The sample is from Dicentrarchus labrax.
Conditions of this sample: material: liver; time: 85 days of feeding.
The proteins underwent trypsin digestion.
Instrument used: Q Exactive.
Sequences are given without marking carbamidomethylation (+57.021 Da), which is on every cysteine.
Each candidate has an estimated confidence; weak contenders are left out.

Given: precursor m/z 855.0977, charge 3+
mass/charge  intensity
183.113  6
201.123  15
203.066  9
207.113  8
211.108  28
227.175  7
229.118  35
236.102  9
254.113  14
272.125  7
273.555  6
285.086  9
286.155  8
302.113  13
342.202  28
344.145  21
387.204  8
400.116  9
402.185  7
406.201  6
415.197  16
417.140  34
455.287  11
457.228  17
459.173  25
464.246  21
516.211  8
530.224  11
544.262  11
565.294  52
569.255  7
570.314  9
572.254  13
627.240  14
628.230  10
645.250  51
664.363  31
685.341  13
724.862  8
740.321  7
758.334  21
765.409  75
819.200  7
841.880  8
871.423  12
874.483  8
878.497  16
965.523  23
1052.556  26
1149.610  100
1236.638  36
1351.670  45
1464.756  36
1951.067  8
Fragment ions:
a2: 201.123
internal-DS: 203.066
b2-H2O: 211.108
internal-LL: 227.175
b2: 229.118
internal-SPS-H2O: 254.113
internal-SPS: 272.125
internal-VW: 286.155
internal-WD: 302.113
internal-LDL: 342.202
internal-DDL: 344.145
a3: 387.204
b3: 415.197
internal-WDD: 417.140
internal-LDLL: 455.287
internal-DLDL: 457.228
internal-DDLD: 459.173
y4: 464.246
internal-VWDD: 516.211
b4: 530.224
y5: 565.294
b5-H2O: 627.240
b5: 645.250
y6: 664.363
b6-H2O: 740.321
b6: 758.334
y7: 765.409
y8: 878.497
y9: 965.523
y10: 1052.556
y11: 1149.610
y12: 1236.638
y13: 1351.670
y14: 1464.756
Peptide candidates:
1. (ac)-SVWDDLDLLLDSPSSLTVTSTTR: 0.99
Modifications: acetylation on the N-terminus; Error: +0.5 ppm; Cleavages seen: 16 of 22; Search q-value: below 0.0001; Source protein: Annexin (anxa3b, A0A8C4DGW2); Location: 2-24; Neutral mass: 2562.271 Da